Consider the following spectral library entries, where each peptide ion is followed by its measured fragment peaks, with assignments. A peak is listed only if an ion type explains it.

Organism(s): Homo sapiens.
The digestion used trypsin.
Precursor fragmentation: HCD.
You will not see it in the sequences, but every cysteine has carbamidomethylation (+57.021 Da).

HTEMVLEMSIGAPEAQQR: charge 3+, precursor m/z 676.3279
<peaks>
171.113 / 2 (int. IG)
173.129 / 2 (int. SI-CO)
175.119 / 2 (y1)
201.123 / 1 (int. SI)
227.103 / 2 (int. PE)
243.134 / 2 (int. LE)
258.145 / 4 (int. SIG)
298.140 / 1 (int. APE)
303.178 / 2 (y2)
329.184 / 2 (int. SIGA)
356.180 / 3 (b6 2+)
364.688 / 44 (y6 2+)
389.186 / 1 (int. MSIG)
400.207 / 6 (y7 2+)
420.700 / 11 (b7 2+)
428.718 / 1 (y8 2+)
431.238 / 2 (y3)
485.259 / 4 (y9 2+)
486.218 / 7 (b8 2+)
499.198 / 2 (b4)
502.274 / 7 (y4)
520.732 / 32 (b9-H2O 2+)
529.737 / 18 (b9 2+)
577.274 / 19 (b10-H2O 2+)
586.278 / 2 (b10 2+)
598.266 / 10 (b5)
605.784 / 4 (b11-H2O 2+)
614.790 / 22 (b11 2+)
631.316 / 4 (y5)
650.311 / 1 (b12 2+)
670.326 / 2 (p-H2O 3+)
693.341 / 1 (b6-H2O)
711.350 / 17 (b6)
728.370 / 100 (y6)
799.407 / 17 (y7)
822.383 / 2 (b7-H2O)
839.401 / 1 (y8-NH3)
840.393 / 32 (b7)
856.428 / 85 (y8)
953.424 / 1 (b8-H2O)
969.514 / 7 (y9)
971.430 / 11 (b8)
1040.456 / 30 (b9-H2O)
1056.545 / 6 (y10)
1058.466 / 19 (b9)
1153.542 / 3 (b10-H2O)
1171.559 / 1 (b10)
1228.571 / 5 (b11)
1299.611 / 7 (b12)
</peaks>
Estimated confidence: 0.99

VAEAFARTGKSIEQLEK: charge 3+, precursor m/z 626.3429
<peaks>
101.072 / 4 (Q immonium)
102.056 / 16 (E immonium)
120.081 / 31 (F immonium)
129.103 / 40 (y1-H2O)
130.087 / 26 (y1-NH3)
143.118 / 60 (a2)
147.113 / 40 (y1)
171.113 / 71 (b2)
173.092 / 10 (int. AE-CO)
173.129 / 36 (int. SI-CO)
183.077 / 4 (int. AE-H2O)
201.088 / 18 (int. AE)
201.123 / 16 (int. SI)
258.145 / 9 (y2-H2O)
276.154 / 13 (y2)
300.156 / 16 (b3)
371.194 / 9 (b4)
517.299 / 3 (y4)
569.643 / 13 (y15 3+)
593.318 / 8 (y16 3+)
646.337 / 17 (y5)
680.386 / 18 (y12 2+)
753.919 / 33 (y13 2+)
789.438 / 61 (y14 2+)
844.961 / 14 (y15-H2O 2+)
853.957 / 100 (y15 2+)
880.961 / 7 (y16-NH3 2+)
889.478 / 83 (y16 2+)
</peaks>
Estimated confidence: 0.99